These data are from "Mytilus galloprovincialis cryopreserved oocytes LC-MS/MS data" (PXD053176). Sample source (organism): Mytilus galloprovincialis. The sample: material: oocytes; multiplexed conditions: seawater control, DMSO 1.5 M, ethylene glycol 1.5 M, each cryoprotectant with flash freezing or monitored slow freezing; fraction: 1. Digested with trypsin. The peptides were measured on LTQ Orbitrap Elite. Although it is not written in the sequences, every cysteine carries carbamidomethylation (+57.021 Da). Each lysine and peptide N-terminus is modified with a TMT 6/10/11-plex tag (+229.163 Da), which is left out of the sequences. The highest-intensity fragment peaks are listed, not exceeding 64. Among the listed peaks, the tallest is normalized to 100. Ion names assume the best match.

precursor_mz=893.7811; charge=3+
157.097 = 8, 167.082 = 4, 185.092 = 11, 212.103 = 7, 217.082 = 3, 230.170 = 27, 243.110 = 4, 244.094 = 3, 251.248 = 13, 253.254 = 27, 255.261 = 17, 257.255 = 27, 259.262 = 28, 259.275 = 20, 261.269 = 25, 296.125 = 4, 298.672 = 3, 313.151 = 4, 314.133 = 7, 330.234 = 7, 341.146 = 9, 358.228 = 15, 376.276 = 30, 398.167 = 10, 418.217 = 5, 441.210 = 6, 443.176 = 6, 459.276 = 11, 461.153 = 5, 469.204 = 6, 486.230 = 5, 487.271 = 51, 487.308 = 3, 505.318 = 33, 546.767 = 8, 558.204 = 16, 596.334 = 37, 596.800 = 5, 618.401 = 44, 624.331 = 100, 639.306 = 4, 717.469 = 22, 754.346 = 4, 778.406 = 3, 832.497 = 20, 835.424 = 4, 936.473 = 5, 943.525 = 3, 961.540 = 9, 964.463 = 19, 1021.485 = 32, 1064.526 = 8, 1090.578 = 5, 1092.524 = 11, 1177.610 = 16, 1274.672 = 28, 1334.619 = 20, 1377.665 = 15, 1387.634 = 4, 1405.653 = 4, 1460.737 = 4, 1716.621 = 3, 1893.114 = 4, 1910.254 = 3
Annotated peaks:
m/z 376.28: y1
m/z 505.32: y2
m/z 618.40: y3
m/z 717.47: y4
m/z 832.50: y5
m/z 961.54: y6
m/z 1090.58: y7
m/z 1177.61: y8
m/z 1274.67: y9
m/z 358.23: b1
m/z 487.27: b2
m/z 624.33: b3
m/z 778.41: b5
m/z 835.42: b6
m/z 418.22: b6²⁺
m/z 964.46: b7
m/z 1021.49: b8
m/z 1092.52: b9
m/z 546.77: b9²⁺
m/z 639.31: b11²⁺
m/z 1334.62: b12
m/z 1405.65: b13
m/z 487.31: y2-H2O
m/z 943.53: y6-H2O
m/z 330.23: a1
m/z 459.28: a2
m/z 596.33: a3
m/z 936.47: a7
m/z 1064.53: a9
m/z 1377.67: a13
m/z 157.10: internal PS-CO
m/z 167.08: internal PS-H2O
m/z 185.09: internal PS
m/z 212.10: internal PGG
m/z 217.08: internal SE
m/z 243.11: internal QGG
m/z 244.09: internal GGE
m/z 296.13: internal PSE-H2O
m/z 313.15: internal GAPS
m/z 314.13: internal PSE
m/z 341.15: internal PGGE
m/z 398.17: internal PGGEG
m/z 443.18: internal PSEE
m/z 461.15: internal SEED
m/z 469.20: internal PGGEGA
m/z 558.20: internal PSEED
m/z 230.17: whole tag
Candidates: {"QEHPGGEGAQGGAPSEEDVLEK": "99%"}
PTMs: only the fixed ones
Elemental formula: C107[13C]8H181N29[15N]2O42
Monoisotopic mass: 2678.3189 Da
Explained intensity: 78%
Bonds covered: 19 of 21
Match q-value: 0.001
Source protein: Uncharacterized protein (MGAL_10B000545, A0A8B6EBI0)
Species: Mytilus galloprovincialis
Observed mass: 2678.321 Da
Order not shown by the fragments: P4-G5, Q10-G11